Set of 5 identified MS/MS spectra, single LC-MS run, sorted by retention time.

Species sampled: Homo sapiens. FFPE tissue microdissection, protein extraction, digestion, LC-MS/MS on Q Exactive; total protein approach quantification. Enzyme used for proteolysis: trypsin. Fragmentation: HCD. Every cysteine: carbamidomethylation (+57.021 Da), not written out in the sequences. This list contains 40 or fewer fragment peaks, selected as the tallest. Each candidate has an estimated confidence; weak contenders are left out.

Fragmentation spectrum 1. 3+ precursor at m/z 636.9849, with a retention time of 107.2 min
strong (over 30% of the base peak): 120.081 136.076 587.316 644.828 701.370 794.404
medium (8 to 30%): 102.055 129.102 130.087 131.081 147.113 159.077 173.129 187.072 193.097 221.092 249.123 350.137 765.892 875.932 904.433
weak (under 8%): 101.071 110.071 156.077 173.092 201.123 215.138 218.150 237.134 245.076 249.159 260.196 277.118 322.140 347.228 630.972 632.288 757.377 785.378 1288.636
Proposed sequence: TGYGELN(deam)GNAGEREISLK
Probability correct: 0.98
Lower-ranked matches: none close
Theoretical neutral mass: 1907.9225 Da; Precursor error: +5.4 ppm; Cleavages seen: 9 of 17; Protein match: FMR1-interacting protein NUFIP2 (NUFIP2, Q7Z417); Neutral mass: 1907.933 Da
Marked peaks: 102.055: imm. E, 129.102: y1-18, 130.087: y1-17, 131.081: a2, 136.076: imm. Y, 147.113: y1, 159.077: b2, 173.129: int(IS-28), 187.072: int(GE), 193.097: int(GY-28), 201.123: int(IS), 221.092: int(GY), 260.196: y2, 322.140: b3, 347.228: y3, 350.137: int(YGE), 587.316: y11^2+, 630.972: precursor-18^3+, 644.828: y12^2+, 701.370: y13^2+, 757.377: y14-17^2+, 765.892: y14^2+, 794.404: y15^2+, 875.932: y16^2+, 1288.636: y12

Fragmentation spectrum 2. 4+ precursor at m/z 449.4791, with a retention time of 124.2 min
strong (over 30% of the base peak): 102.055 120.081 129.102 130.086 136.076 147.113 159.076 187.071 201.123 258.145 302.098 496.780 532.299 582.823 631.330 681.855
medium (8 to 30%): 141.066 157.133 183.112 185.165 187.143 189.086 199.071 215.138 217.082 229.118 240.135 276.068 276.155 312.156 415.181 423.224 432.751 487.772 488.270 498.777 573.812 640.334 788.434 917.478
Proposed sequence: DADLTDTAQTRALFEK
Probability correct: 0.99
Lower-ranked matches: none close
Theoretical neutral mass: 1793.8796 Da; Precursor error: +4.3 ppm; Cleavages seen: 11 of 15; Protein match: GDP-L-fucose synthase (GFUS, Q13630); Neutral mass: 1793.887 Da
Marked peaks: 102.055: imm. E, 120.081: imm. F, 129.102: y1-18, 130.086: y1-17, 147.113: y1, 159.076: a2, 187.071: b2, 187.143: int(LT-28), 189.086: int(TD-28), 199.071: int(TD-18), 201.123: int(DL-28), 215.138: int(LT), 217.082: int(TD), 229.118: int(DL), 258.145: y2-18, 276.155: y2, 302.098: b3, 415.181: b4, 423.224: y3, 432.751: y7^2+, 487.772: y8-18^2+, 488.270: y8-17^2+, 496.780: y8^2+, 532.299: y9^2+, 573.812: y10-18^2+, 582.823: y10^2+, 631.330: y11-18^2+, 640.334: y11^2+, 681.855: y12-18^2+

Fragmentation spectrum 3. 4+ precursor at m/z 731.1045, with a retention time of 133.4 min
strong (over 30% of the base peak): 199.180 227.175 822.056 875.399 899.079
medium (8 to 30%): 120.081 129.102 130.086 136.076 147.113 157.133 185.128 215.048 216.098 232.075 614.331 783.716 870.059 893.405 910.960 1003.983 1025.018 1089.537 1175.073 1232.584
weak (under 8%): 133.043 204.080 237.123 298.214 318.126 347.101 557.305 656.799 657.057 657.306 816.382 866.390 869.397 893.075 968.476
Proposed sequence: LLACDGNEIDTMFVDRRGTAEPQGQK
Probability correct: 0.90
Lower-ranked matches: none close
Theoretical neutral mass: 2920.3807 Da; Precursor error: +2.8 ppm; Cleavages seen: 12 of 25; Protein match: Phosphatidylserine lipase ABHD16A (ABHD16A, O95870); Neutral mass: 2920.389 Da
Marked peaks: 120.081: imm. F, 129.102: y1-18, 130.086: y1-17, 133.043: imm. C(cam), 147.113: y1, 157.133: int(LA-28), 185.128: int(LA), 199.180: a2, 204.080: int(AC-28), 227.175: b2, 232.075: int(AC), 298.214: b3, 347.101: int(ACD), 557.305: y5, 614.331: y11^2+, 656.799: y23^4+, 783.716: y21^3+, 822.056: y22^3+, 875.399: y23^3+, 899.079: y24^3+, 910.960: y16^2+, 968.476: y17^2+, 1003.983: b17^2+, 1025.018: y18^2+, 1089.537: y19^2+, 1175.073: y21^2+, 1232.584: y22^2+

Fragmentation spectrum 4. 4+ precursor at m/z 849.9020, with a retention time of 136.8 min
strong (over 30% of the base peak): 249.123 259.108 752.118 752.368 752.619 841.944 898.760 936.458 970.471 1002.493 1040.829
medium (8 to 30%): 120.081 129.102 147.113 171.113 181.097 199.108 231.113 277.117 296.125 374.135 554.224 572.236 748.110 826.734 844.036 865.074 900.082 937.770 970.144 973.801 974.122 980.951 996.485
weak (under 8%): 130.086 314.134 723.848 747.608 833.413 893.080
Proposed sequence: EFDPTITDASLSLPSRRMQNDTAENETTEK
Probability correct: 0.90
Lower-ranked matches: none close
Theoretical neutral mass: 3395.5787 Da; Precursor error: +0.1 ppm; Cleavages seen: 9 of 29; Protein match: Caldesmon (CALD1, Q05682); Neutral mass: 3395.579 Da
Marked peaks: 120.081: imm. F, 129.102: y1-18, 130.086: y1-17, 147.113: y1, 171.113: int(PT-28), 181.097: int(PT-18), 199.108: int(PT), 231.113: y4-17^2+, 249.123: a2, 259.108: b2-18, 277.117: b2, 296.125: int(DPT-18), 314.134: int(DPT), 374.135: b3-18, 572.236: b5-18, 752.118: y27^4+, 752.368: y27^4+ iso1, 752.619: y27^4+ iso2, 826.734: y22^3+, 865.074: y23^3+, 898.760: y24^3+, 936.458: y25^3+, 970.144: y26^3+, 970.471: y26^3+ iso1, 973.801: b26^3+, 1002.493: y27^3+, 1040.829: y28^3+

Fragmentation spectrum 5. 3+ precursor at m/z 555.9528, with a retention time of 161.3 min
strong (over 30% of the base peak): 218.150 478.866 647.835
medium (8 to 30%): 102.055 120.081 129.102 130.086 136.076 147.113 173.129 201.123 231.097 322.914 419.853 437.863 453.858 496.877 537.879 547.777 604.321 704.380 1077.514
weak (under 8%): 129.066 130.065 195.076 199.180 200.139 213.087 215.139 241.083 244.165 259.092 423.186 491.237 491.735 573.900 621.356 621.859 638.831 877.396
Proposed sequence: EQ(deam)LSLLDRFTEDAK
Probability correct: 0.95
Lower-ranked matches: none close
Theoretical neutral mass: 1664.8257 Da; Precursor error: +6.5 ppm; Cleavages seen: 7 of 13; Protein match: Alpha-1-antichymotrypsin (SERPINA3, P01011); Neutral mass: 1664.837 Da
Marked peaks: 102.055: a1, 120.081: imm. F, 129.102: y1-18, 130.086: y1-17, 147.113: y1, 200.139: y2-18, 201.123: y2-17, 218.150: y2, 231.097: a2, 241.083: b2-18, 259.092: b2, 491.237: y8^2+, 491.735: y8^2+ iso1, 547.777: y9^2+, 604.321: y10^2+, 638.831: y11-18^2+, 647.835: y11^2+, 704.380: y12^2+, 1077.514: y9-17